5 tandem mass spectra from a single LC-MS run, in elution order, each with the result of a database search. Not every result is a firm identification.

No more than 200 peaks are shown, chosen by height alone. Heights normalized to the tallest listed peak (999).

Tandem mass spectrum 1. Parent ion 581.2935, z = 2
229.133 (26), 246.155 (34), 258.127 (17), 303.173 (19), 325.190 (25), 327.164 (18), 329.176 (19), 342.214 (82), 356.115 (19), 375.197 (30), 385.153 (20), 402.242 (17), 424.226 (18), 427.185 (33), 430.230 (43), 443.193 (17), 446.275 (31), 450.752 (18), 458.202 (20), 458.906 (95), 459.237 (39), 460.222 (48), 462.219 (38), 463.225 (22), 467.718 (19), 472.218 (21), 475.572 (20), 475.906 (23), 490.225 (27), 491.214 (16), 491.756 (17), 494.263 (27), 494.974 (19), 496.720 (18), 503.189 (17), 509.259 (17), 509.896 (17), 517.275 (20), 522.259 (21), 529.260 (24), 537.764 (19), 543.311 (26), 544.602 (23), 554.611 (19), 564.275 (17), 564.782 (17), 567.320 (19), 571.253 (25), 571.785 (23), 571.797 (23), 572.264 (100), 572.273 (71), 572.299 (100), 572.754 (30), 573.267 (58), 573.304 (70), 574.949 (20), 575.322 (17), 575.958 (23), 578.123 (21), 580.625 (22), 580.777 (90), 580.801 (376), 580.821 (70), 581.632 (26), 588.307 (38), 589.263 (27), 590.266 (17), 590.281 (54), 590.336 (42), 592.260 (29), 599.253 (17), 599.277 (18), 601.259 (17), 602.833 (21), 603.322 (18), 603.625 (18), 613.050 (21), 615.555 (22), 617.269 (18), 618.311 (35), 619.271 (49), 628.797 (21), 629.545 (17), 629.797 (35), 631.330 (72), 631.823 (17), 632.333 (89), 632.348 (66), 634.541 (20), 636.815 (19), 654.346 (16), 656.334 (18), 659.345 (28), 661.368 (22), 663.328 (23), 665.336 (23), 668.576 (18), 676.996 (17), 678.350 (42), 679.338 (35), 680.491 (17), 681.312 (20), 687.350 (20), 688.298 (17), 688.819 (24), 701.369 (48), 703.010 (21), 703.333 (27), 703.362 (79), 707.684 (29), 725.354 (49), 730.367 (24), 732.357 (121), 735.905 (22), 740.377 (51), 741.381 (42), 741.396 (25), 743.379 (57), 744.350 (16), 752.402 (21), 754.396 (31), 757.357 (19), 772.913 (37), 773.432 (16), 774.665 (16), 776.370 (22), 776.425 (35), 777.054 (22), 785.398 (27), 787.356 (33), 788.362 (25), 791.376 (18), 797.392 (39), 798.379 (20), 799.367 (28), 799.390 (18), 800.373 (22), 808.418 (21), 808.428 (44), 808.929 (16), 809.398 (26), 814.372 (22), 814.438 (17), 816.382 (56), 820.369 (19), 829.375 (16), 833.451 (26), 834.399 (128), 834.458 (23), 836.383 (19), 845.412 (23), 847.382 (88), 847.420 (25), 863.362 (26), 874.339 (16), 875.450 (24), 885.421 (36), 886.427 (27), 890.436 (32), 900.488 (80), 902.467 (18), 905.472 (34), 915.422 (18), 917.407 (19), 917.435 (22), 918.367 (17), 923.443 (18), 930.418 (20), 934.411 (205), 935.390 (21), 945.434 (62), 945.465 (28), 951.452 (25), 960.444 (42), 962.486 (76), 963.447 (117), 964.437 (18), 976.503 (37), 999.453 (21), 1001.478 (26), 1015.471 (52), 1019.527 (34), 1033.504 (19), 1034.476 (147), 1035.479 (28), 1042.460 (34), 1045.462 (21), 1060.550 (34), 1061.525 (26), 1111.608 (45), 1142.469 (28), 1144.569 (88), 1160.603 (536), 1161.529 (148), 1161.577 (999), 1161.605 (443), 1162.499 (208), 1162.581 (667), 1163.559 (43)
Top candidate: IDGATAEELNK selected as M+1
Certainty: 25%
Next best: other (75%)
Peak identities: {"529.260": "b6", "571.785": "precursor-H2O^2+", "572.273": "precursor-NH3^2+", "632.333": "y5", "703.362": "y6", "787.356": "b8", "788.362": "b8 iso1", "875.450": "y8"}

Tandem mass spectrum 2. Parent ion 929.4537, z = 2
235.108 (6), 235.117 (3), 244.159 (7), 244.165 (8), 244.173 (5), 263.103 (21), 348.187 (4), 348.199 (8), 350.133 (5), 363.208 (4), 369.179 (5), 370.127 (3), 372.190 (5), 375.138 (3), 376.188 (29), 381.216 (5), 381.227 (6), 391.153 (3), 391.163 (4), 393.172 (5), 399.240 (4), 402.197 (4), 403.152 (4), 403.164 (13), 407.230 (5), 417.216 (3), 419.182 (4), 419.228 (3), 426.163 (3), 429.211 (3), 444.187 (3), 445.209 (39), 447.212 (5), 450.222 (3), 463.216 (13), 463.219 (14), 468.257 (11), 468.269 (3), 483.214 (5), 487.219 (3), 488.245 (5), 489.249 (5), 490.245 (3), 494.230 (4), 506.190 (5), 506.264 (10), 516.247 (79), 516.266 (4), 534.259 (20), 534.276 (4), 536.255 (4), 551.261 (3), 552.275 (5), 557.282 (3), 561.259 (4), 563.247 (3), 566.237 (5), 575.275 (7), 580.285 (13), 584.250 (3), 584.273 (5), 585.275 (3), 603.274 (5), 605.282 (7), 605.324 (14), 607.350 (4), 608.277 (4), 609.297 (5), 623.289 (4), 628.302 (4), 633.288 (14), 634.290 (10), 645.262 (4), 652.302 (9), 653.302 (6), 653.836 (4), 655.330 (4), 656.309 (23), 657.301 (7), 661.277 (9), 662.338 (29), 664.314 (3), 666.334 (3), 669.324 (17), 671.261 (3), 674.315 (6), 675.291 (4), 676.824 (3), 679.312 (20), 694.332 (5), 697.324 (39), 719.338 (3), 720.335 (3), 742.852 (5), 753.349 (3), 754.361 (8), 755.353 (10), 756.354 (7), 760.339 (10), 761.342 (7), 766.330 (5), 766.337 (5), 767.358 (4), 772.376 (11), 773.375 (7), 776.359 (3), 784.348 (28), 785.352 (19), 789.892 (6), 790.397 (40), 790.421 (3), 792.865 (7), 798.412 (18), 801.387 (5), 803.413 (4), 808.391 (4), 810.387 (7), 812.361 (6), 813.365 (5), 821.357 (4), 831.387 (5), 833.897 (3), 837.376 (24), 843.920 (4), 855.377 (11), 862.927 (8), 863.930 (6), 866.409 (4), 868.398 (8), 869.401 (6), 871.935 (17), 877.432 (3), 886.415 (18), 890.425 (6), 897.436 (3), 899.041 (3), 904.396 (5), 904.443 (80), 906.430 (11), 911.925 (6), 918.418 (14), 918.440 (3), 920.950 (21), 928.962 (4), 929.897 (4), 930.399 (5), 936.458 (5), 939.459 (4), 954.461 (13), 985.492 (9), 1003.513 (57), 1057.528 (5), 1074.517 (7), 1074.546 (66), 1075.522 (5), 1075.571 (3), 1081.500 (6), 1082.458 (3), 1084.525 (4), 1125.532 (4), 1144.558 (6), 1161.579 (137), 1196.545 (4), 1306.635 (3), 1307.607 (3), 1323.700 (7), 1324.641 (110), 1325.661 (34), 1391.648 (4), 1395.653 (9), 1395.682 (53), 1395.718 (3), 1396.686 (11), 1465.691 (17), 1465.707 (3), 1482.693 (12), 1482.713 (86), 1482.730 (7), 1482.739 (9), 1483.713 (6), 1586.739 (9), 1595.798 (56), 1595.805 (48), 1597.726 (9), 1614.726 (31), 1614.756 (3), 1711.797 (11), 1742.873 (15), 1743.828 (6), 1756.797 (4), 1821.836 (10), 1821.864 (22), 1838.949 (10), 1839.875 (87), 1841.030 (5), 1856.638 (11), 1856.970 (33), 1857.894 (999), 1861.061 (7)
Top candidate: DFLSAYSAVNQGHSHPK
Certainty: 99%
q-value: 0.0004 | Organism: Chryseobacterium nematophagum | Specificity: one end was not made by the enzyme | Residues whose order the peaks leave open: none
Peak identities: {"235.108": "a2", "244.165": "y2", "263.103": "b2", "372.190": "int. SAVN", "376.188": "b3", "381.227": "y3", "419.182": "int. GHSH", "419.228": "int. FLSA", "445.209": "b4-H2O", "463.219": "b4", "468.257": "y4", "506.264": "a5", "516.247": "b5-H2O", "534.259": "b5", "605.324": "y5", "662.338": "y6", "669.324": "a6", "679.312": "b6-H2O", "697.324": "b6", "756.354": "a7", "766.337": "b7-H2O", "784.348": "b7", "785.352": "b7 iso1", "789.892": "y15-NH3^2+", "790.397": "y7", "837.376": "b8-H2O", "862.927": "y16-H2O^2+", "871.935": "y16^2+", "904.443": "y8", "936.458": "b9-H2O", "954.461": "b9", "985.492": "y9-H2O", "1003.513": "y9", "1057.528": "y10-NH3", "1074.546": "y10", "1144.558": "y11-NH3", "1161.579": "y11", "1306.635": "y12-H2O", "1307.607": "y12-NH3", "1324.641": "y12", "1395.682": "y13", "1396.686": "y13 iso1", "1465.691": "y14-NH3", "1482.713": "y14", "1483.713": "y14 iso1", "1586.739": "a15", "1595.798": "y15", "1597.726": "b15-NH3", "1614.726": "b15", "1711.797": "b16", "1742.873": "y16", "1857.894": "precursor"}

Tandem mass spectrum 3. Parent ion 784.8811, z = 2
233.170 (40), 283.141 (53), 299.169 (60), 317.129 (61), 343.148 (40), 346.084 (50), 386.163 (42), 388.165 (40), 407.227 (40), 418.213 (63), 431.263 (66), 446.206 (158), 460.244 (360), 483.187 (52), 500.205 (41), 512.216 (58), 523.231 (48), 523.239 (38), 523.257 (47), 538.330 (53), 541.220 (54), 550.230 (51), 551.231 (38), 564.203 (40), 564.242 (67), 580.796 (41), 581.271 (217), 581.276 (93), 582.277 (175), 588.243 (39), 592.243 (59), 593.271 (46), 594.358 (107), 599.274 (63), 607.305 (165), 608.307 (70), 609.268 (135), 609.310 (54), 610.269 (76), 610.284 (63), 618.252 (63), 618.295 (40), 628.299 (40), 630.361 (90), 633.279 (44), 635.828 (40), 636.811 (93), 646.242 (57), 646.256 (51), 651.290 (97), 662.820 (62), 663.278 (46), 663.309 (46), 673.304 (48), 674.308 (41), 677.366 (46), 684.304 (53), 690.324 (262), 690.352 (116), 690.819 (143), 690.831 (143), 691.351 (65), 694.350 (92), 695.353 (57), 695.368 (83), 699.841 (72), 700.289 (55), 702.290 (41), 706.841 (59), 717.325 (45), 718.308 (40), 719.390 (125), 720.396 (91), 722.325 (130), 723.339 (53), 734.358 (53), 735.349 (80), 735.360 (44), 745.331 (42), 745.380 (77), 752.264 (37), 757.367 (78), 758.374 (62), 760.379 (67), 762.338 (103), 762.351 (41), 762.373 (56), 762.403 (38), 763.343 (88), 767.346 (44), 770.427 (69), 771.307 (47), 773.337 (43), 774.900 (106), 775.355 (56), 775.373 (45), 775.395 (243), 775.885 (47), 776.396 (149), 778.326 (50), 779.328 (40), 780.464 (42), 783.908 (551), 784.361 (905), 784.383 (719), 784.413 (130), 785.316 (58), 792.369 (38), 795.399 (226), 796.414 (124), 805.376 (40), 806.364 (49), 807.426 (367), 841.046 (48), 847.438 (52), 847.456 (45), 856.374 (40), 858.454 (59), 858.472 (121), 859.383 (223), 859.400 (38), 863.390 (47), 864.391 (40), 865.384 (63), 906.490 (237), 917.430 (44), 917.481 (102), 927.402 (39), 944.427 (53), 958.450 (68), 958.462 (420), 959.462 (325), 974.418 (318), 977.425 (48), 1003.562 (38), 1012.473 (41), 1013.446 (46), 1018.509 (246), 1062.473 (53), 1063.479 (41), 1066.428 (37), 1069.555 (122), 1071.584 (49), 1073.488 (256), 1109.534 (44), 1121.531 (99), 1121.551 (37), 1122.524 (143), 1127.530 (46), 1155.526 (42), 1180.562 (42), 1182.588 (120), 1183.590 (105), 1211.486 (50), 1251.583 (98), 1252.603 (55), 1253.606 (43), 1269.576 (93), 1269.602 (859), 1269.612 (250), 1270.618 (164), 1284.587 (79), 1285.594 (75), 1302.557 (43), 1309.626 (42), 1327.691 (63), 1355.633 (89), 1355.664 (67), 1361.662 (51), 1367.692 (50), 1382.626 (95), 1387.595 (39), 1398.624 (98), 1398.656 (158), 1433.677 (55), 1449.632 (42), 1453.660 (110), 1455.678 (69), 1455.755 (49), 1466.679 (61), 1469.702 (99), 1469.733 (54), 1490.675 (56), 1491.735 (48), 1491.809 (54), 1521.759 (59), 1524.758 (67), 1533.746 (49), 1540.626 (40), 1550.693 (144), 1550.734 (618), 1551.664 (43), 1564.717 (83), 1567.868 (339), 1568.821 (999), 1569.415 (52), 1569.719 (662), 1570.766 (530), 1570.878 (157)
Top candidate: VGN[+0.9840]NNYVSIFPESK
Certainty: 45%
Next best: VGNN[+0.9840]NYVSIFPESK (30%); VGNNN[+0.9840]YVSIFPESK (10%)
Too few site-determining ions to place the modification firmly.
Peak identities (first sequence): {"386.163": "b4", "460.244": "y4", "483.187": "b5-NH3", "500.205": "b5", "607.305": "y5", "608.307": "y5 iso1", "609.310": "y5 iso2", "646.242": "b6-NH3", "663.278": "b6", "706.841": "y12^2+", "735.349": "y13^2+", "762.338": "b7", "775.885": "precursor-H2O^2+", "807.426": "y7", "906.490": "y8", "1069.555": "y9", "1109.534": "b10", "1469.702": "y13"}

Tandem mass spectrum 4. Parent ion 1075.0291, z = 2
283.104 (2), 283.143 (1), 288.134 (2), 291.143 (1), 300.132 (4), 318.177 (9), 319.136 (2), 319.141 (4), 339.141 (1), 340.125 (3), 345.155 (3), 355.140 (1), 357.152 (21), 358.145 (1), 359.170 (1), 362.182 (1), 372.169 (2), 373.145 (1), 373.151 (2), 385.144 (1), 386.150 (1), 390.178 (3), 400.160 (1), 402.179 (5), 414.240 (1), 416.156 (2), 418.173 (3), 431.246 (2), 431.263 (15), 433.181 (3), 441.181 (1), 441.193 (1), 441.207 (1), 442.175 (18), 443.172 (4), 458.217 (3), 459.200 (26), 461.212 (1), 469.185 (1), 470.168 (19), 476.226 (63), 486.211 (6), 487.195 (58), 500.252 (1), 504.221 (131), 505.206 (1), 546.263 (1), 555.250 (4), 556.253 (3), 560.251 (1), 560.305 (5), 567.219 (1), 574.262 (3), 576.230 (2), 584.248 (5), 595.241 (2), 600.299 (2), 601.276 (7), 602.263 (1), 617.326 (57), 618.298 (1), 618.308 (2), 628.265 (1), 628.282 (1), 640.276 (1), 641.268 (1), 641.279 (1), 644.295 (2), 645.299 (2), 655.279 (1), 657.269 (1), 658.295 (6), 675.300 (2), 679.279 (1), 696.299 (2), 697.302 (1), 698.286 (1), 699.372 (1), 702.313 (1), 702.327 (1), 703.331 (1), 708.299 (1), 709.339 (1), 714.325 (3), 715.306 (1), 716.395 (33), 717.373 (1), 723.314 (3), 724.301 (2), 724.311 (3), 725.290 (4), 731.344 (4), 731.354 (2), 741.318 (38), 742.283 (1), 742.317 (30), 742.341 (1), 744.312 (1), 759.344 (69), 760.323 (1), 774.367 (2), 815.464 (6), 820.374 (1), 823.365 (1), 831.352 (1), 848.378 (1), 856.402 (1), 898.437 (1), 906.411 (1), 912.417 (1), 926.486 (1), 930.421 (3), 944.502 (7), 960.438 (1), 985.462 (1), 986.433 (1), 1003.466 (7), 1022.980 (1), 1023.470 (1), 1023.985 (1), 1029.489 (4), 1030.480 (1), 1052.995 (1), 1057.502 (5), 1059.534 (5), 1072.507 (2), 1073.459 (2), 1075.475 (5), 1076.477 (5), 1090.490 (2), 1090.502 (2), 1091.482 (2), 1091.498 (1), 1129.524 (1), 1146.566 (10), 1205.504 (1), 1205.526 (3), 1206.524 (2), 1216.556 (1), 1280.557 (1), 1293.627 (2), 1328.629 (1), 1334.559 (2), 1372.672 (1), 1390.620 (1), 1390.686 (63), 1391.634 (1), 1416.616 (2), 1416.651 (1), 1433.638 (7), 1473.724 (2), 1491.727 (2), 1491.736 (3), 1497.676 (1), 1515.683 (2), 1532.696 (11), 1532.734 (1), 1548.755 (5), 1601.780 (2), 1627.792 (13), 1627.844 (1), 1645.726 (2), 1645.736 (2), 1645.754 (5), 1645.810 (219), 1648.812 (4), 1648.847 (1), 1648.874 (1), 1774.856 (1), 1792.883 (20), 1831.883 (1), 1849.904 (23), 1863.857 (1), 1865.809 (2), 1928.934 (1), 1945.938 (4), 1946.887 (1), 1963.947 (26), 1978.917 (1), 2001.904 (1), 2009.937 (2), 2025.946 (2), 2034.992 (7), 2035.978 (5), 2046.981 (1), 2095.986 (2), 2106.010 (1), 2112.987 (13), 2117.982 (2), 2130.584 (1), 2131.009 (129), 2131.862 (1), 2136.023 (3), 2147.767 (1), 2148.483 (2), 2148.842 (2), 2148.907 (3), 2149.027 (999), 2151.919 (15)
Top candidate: NANGFPGTPFSDEVVGELNGK
Certainty: 90%
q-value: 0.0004 | Organism: Chryseobacterium nematophagum | Specificity: one end was not made by the enzyme | Residues whose order the peaks leave open: N19-K21
Peak identities: {"283.104": "b3-NH3", "300.132": "b3", "318.177": "y3", "319.141": "int. NGF", "339.141": "b4-H2O", "340.125": "b4-NH3", "357.152": "b4", "359.170": "int. GFPG", "390.178": "int. ANGF", "414.240": "y4-NH3", "431.263": "y4", "476.226": "a5", "486.211": "b5-H2O", "487.195": "b5-NH3", "500.252": "int. PGTPF", "504.221": "b5", "560.305": "y5", "576.230": "int. PFSDE", "584.248": "b6-NH3", "600.299": "y6-NH3", "601.276": "b6", "617.326": "y6", "641.268": "b7-NH3", "658.295": "b7", "675.300": "int. PFSDEV", "699.372": "y7-NH3", "716.395": "y7", "731.344": "a8", "759.344": "b8", "815.464": "y8", "856.402": "b9", "944.502": "y9", "985.462": "b10-H2O", "986.433": "b10-NH3", "1003.466": "b10", "1059.534": "y10", "1090.502": "b11", "1091.498": "b11 iso1", "1146.566": "y11", "1205.526": "b12", "1206.524": "b12 iso1", "1293.627": "y12", "1334.559": "b13", "1372.672": "y13-H2O", "1390.686": "y13", "1416.616": "b14-NH3", "1433.638": "b14", "1473.724": "y14-H2O", "1491.736": "y14", "1515.683": "b15-NH3", "1532.696": "b15", "1548.755": "y15", "1627.792": "y16-H2O", "1645.810": "y16", "1774.856": "y17-H2O", "1792.883": "y17", "1849.904": "y18", "1945.938": "y19-H2O", "1963.947": "y19", "2034.992": "y20", "2035.978": "y20 iso1", "2149.027": "precursor"}

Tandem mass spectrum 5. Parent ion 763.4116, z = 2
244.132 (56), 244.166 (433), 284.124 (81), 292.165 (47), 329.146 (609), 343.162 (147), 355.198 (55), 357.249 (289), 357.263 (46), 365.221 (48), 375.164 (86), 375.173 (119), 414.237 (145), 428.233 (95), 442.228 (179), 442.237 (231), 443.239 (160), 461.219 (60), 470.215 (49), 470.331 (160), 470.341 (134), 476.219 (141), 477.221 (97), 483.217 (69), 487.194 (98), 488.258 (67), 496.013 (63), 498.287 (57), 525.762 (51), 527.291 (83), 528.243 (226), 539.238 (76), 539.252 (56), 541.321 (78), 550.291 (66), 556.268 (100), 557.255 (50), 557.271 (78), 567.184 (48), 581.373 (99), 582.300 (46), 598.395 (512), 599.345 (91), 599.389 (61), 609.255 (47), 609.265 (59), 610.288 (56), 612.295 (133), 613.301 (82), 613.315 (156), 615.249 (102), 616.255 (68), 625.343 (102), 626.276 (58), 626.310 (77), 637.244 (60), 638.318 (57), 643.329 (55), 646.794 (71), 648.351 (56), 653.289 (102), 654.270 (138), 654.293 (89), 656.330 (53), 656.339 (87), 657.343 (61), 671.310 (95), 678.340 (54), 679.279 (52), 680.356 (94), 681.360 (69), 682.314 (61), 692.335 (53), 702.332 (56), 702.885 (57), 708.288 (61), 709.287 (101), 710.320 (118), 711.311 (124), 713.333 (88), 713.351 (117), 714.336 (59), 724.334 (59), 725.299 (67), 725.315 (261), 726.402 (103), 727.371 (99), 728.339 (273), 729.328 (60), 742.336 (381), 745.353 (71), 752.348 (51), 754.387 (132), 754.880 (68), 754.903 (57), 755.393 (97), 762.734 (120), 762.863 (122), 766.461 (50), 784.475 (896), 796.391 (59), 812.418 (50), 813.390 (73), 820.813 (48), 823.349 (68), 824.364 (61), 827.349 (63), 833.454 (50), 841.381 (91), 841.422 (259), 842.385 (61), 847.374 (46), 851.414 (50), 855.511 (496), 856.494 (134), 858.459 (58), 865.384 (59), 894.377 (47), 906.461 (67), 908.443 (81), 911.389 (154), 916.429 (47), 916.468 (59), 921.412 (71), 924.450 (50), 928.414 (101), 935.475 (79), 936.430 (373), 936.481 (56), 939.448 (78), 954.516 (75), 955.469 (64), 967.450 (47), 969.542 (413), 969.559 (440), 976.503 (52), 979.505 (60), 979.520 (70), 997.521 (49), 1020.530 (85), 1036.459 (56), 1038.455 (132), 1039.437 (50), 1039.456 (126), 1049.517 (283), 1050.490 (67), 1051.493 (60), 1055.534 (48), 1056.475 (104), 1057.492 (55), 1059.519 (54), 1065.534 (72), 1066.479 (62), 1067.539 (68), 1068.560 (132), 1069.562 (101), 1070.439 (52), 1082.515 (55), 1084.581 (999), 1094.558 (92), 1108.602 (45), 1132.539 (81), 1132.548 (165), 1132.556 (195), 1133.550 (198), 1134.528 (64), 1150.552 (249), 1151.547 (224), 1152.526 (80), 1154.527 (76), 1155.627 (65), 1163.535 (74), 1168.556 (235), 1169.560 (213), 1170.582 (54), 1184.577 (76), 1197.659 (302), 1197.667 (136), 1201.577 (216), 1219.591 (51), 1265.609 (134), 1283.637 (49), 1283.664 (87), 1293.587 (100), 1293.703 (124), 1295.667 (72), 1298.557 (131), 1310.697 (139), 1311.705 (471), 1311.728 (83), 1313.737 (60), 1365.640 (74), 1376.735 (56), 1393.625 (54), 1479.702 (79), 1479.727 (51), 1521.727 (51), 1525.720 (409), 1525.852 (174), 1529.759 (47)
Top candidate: DVNLN[+0.9840]NAWQLIPK
Certainty: 90%
Next best: DVNLNN[+0.9840]AWQLIPK (10%)
Too few site-determining ions to place the modification firmly.
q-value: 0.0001 | Organism: Chryseobacterium nematophagum | Residues whose order the peaks leave open: D1-V2, P12-K13
Peak identities (first sequence): {"244.166": "y2", "329.146": "b3", "343.162": "int. NLN[+0.9840]", "357.249": "y3", "414.237": "a4", "442.228": "b4", "470.331": "y4", "487.194": "int. N[+0.9840]NAW", "539.238": "b5-H2O", "557.255": "b5", "581.373": "y5-NH3", "598.395": "y5", "599.345": "y10^2+", "653.289": "b6-H2O", "654.270": "b6-NH3", "654.293": "b6-H2O iso1", "671.310": "b6", "724.334": "b7-H2O", "725.315": "b7-NH3", "742.336": "b7", "754.387": "precursor-H2O^2+", "754.903": "precursor-NH3^2+", "784.475": "y6", "855.511": "y7", "911.389": "b8-NH3", "928.414": "b8", "969.559": "y8", "1038.455": "b9-H2O", "1039.437": "b9-NH3", "1039.456": "b9-H2O iso1", "1056.475": "b9", "1067.539": "y9-NH3", "1084.581": "y9", "1152.526": "b10-NH3", "1197.659": "y10", "1265.609": "b11-NH3", "1311.705": "y11"}

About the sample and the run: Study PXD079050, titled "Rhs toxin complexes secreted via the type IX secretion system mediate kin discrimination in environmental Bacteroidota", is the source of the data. The material is from Chryseobacterium nematophagum. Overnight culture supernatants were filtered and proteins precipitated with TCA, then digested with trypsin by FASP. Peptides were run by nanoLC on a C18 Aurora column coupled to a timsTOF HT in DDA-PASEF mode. Experimental condition: material: culture supernatant (secreted proteins); time: overnight culture; extract: TCA precipitation. enzyme=trypsin. The spectra were recorded on timsTOF HT.